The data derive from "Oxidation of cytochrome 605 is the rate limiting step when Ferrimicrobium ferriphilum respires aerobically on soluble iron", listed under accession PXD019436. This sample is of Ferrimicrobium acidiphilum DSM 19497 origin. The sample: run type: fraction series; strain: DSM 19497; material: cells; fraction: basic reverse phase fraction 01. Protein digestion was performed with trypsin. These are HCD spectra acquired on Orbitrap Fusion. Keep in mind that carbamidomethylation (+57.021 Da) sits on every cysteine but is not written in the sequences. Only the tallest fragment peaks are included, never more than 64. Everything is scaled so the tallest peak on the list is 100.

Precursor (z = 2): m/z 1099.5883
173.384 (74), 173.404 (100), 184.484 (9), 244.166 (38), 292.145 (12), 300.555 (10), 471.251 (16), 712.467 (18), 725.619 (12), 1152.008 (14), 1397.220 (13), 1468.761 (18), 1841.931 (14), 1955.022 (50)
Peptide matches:
1. DILEVVTGAGERLDEIMLPK	60%
Neutral mass: 2197.162 Da
Fragment matches: 1955.022 (b18) | 244.166 (y2) | 1468.761 (b14) | 471.251 (b4) | 1841.931 (b17)